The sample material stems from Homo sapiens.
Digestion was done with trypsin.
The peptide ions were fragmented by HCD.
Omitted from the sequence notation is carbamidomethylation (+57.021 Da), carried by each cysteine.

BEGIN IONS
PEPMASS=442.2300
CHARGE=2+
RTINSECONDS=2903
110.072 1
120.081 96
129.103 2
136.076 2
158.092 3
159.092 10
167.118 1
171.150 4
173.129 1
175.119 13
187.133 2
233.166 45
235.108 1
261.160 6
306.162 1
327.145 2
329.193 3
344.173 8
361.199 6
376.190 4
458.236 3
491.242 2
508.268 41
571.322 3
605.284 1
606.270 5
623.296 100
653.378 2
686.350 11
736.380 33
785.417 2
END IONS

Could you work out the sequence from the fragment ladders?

The 2+ precursor ion, m/z 442.2300, has neutral mass 882.445 Da.

y ions read from the C-terminal end; the starting point is water plus a proton (19.018):
y1 175.119: +156.101 = R
y2 361.199: +186.080 = W
y3 508.268: +147.069 = F
y4 623.296: +115.028 = D
y5 736.380: +113.084 = L/I
What is left from the last y ion to MH+: 147.07 = F

The b ladder begins at 1.007 (a proton) and is read from the N-terminus:
b2 261.160: +260.153 = perhaps F + L/I (order unknown)
b3 376.190: +115.030 = D
Delta mass, final b ion to full peptide (MH+ minus water): 489.25 = a stretch that the mass alone does not identify

The matched peptide reads FLDFWR and has a calculated mass of 882.439 Da. Telling L from I takes more than these masses.

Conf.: highly likely
Fragment matches: imm F (120.08), y1-NH3 (158.09), imm W (159.09), y1 (175.12), a2 (233.17), b2 (261.16), y2-NH3 (344.17), y2 (361.20), b3 (376.19), y3-NH3 (491.24), y3 (508.27), y4-H2O (605.28), y4-NH3 (606.27), y4 (623.30), y5 (736.38)